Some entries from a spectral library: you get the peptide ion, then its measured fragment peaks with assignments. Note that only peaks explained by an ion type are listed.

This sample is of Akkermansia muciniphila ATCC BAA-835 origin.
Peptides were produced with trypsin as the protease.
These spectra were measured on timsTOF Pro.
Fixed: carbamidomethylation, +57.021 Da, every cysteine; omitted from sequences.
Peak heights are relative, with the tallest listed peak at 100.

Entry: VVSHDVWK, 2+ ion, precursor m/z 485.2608
316.164 = 4 (y2-NH3)
333.191 = 19 (y2)
340.124 = 42 (int SHD)
342.673 = 7 (y5++)
352.162 = 11 (int HDV)
377.679 = 8 (y6-NH3++)
386.190 = 29 (y6++)
401.182 = 6 (int DVW)
423.235 = 7 (b4)
432.261 = 13 (y3)
439.192 = 81 (int VSHD)
476.258 = 6 (prec-H2O++)
476.760 = 6 (prec-H2O++ isotope)
520.247 = 11 (b5-H2O)
530.253 = 3 (y4-NH3)
538.261 = 55 (b5)
547.286 = 49 (y4)
619.313 = 4 (b6-H2O)
637.328 = 41 (b6)
684.339 = 46 (y5)
753.367 = 16 (y6-H2O)
771.380 = 51 (y6)
823.405 = 13 (b7)
852.431 = 13 (y7-H2O)
870.446 = 41 (y7)
969.511 = 100 (prec)
Probability: 0.99

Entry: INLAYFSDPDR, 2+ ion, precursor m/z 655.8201
228.133 = 27 (b2)
273.117 = 4 (y2-NH3)
323.207 = 3 (b3-H2O)
341.219 = 44 (b3)
370.178 = 2 (y3-NH3)
387.196 = 39 (y3)
394.248 = 4 (b4-H2O)
412.256 = 21 (b4)
462.234 = 6 (int NLAY)
484.214 = 4 (y4-H2O)
502.219 = 9 (y4)
542.262 = 4 (y9++)
542.763 = 5 (y9++ isotope)
557.312 = 5 (b5-H2O)
558.285 = 5 (b5-NH3)
571.241 = 2 (y5-H2O)
575.315 = 11 (b5)
589.253 = 53 (y5)
694.392 = 3 (a6)
722.396 = 2 (b6)
736.321 = 79 (y6)
899.385 = 100 (y7)
970.426 = 61 (y8)
1083.513 = 24 (y9)
Probability: 0.99